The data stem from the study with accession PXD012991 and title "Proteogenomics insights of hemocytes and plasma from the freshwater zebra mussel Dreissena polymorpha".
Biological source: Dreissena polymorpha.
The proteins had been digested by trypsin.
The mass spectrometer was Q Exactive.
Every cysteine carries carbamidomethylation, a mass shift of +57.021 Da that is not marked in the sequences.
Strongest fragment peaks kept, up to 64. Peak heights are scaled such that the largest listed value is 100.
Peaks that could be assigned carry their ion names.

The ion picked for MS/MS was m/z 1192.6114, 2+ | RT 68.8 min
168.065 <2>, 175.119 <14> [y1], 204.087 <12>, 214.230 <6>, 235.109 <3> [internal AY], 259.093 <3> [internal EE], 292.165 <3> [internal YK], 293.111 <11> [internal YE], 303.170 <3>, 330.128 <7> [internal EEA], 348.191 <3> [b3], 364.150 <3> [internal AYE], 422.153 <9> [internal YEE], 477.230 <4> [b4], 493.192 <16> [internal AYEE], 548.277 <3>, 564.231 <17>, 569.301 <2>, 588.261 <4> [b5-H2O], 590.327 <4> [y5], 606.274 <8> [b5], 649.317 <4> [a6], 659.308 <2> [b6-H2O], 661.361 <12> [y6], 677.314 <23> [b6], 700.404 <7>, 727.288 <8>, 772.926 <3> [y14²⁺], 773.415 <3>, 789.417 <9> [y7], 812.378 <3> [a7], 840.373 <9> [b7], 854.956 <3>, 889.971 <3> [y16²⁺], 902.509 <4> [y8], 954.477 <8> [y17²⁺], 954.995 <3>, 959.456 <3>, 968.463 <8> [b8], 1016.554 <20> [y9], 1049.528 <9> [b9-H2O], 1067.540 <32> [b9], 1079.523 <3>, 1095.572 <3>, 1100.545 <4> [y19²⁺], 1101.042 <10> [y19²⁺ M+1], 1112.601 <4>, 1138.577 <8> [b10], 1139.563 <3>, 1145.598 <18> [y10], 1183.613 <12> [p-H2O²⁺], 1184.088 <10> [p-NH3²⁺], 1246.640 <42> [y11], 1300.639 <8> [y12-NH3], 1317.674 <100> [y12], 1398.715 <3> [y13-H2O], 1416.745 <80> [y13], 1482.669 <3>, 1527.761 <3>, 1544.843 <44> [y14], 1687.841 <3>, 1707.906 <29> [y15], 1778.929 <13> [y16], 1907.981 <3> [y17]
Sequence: IAYEEAYKVATENLQATNSIR
Match probability: 0.99
Elemental formula: C104H166N28O36
Theoretical neutral mass: 2383.2020 Da
Mass error: +2.6 ppm
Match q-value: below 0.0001
Protein: 14-3-3 domain-containing protein (DPMN_062437, A0A9D4C8W1)
Location: 146-166
Organism: Dreissena polymorpha
Neutral mass: 2383.208 Da
Order taken from the database: I1-A2, T17-I20